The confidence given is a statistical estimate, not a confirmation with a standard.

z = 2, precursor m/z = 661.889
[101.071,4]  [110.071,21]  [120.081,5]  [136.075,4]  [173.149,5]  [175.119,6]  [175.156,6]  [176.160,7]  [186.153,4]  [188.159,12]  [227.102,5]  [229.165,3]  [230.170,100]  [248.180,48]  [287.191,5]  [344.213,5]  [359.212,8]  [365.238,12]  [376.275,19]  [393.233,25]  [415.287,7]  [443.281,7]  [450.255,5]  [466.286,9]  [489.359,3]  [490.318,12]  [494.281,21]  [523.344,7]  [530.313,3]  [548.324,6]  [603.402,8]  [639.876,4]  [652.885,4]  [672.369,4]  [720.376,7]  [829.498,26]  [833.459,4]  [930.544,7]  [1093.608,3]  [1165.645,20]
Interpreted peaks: 376.275 -> y1 | 490.318 -> y2 | 603.402 -> y3 | 829.498 -> y5 | 930.544 -> y6 | 393.233 -> b1 | 494.281 -> b2 | 720.376 -> b4 | 833.459 -> b5 | 365.238 -> a1 | 466.286 -> a2 | 652.885 -> precursor-H2O^2 | 136.075 -> Imm-Y | 230.170 -> intact tag
Ranked matches:
  [TMT6plex]-YTPEINK[TMT6plex] - 0.98
Molecular formula: C55[13C]8H101N11[15N]2O17 | Theoretical neutral mass: 1321.7647 Da | Backbone bonds with an ion: 5 of 6 | Neutral mass: 1321.763 Da | Peptide ends: one end was not made by the enzyme

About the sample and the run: The sample derives from Oreochromis niloticus niloticus. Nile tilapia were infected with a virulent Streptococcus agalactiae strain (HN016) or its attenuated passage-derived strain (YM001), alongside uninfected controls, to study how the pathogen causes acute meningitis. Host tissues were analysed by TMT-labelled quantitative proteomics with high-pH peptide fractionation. Recorded for this sample: fraction: 10. enzyme=trypsin. The peptide ions were fragmented by HCD; the mass spectrometer was Q Exactive.